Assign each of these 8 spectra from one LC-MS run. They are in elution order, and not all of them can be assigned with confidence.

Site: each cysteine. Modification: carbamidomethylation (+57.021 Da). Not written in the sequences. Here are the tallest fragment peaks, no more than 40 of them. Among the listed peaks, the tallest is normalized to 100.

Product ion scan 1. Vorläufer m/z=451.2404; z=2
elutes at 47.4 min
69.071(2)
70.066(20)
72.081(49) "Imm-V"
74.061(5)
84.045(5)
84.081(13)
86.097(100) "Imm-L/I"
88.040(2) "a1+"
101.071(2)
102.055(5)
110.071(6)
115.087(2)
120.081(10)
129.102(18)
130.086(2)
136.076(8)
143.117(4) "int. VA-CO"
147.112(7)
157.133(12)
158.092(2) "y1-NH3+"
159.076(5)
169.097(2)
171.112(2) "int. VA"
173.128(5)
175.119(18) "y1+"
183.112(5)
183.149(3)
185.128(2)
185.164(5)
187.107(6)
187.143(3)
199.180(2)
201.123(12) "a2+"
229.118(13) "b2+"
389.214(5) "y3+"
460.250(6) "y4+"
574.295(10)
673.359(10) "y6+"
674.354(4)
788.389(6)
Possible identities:
* DLNVADVR (50%)
* something unlisted (50%)

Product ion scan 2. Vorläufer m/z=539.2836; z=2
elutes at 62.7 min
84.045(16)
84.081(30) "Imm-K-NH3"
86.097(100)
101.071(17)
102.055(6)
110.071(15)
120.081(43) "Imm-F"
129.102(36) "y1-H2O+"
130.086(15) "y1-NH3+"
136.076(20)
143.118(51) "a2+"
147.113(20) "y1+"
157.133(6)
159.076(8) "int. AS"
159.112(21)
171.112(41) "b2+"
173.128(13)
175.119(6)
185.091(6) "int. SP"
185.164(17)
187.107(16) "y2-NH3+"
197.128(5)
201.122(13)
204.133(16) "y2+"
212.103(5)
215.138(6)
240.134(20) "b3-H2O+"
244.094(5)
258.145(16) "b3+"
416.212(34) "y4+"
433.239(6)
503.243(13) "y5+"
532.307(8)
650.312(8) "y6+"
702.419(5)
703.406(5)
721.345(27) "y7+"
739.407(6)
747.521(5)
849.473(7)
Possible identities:
* VASVAFSPDGK (99%)
Modifications: none
Mass error: +2.2 ppm
Matched intensity: 56%
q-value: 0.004

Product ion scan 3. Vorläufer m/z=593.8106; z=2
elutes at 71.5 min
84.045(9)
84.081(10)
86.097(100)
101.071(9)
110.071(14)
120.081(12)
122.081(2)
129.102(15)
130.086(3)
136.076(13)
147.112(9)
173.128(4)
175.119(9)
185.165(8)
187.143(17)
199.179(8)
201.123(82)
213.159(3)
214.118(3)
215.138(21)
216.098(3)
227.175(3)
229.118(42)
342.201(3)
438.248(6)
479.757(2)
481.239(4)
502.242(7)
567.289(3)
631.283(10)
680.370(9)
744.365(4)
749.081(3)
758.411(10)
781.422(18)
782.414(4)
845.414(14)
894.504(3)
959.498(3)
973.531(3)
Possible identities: no peptide assigned

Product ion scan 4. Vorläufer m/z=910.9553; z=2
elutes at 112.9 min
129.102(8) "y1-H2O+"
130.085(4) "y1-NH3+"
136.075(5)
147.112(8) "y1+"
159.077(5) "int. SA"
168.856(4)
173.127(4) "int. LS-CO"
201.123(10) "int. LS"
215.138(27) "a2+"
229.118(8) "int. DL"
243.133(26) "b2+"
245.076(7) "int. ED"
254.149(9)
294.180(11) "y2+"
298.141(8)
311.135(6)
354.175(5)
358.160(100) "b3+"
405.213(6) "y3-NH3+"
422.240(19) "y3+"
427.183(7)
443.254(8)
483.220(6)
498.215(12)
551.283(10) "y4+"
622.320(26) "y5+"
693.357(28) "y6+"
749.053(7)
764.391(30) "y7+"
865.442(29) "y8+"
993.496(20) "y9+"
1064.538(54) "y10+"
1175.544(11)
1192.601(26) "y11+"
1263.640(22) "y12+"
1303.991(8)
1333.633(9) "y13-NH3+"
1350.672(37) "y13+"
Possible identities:
* IEDLSAQAQTAAAEQFK (99%)
Modifications: none
Mass error: +0.5 ppm
Matched intensity: 85%
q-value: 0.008

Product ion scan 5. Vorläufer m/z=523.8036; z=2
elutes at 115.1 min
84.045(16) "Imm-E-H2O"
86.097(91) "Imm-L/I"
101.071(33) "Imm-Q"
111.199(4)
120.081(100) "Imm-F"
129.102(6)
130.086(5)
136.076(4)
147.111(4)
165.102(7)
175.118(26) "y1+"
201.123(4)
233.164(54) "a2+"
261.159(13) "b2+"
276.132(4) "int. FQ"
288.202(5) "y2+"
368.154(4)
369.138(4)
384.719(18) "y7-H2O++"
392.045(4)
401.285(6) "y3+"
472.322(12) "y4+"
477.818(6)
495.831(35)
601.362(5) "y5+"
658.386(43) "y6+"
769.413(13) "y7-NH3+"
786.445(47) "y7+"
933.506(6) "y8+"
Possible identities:
* IFQGEALLR (99%)
Modifications: none
Mass error: +0.6 ppm
Matched intensity: 85%
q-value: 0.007

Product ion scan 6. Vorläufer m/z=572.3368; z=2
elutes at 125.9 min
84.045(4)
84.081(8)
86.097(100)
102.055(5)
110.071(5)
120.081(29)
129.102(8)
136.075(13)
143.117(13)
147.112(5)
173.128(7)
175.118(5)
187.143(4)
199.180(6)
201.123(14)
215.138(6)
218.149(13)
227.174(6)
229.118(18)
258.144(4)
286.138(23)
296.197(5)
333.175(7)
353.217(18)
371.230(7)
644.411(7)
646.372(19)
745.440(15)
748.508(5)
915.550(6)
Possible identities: not identified

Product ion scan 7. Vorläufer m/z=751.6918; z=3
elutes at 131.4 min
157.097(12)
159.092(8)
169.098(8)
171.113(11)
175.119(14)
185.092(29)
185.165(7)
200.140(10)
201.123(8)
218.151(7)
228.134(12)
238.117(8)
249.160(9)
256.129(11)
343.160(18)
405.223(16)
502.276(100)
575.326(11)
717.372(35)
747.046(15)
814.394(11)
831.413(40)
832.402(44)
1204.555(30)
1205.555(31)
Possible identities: no peptide assigned

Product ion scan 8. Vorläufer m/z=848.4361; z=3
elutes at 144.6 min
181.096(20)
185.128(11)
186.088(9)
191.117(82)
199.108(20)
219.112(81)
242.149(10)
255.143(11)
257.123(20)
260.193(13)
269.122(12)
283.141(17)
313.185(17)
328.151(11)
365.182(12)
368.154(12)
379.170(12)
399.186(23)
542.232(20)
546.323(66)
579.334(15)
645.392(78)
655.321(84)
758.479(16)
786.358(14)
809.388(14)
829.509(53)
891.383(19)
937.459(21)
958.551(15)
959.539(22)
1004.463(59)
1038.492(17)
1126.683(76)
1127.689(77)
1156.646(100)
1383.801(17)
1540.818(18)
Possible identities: not identified

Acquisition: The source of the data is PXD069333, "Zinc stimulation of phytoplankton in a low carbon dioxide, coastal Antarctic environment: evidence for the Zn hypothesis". Cleavage enzyme: trypsin. Acquisition was done on Orbitrap Fusion.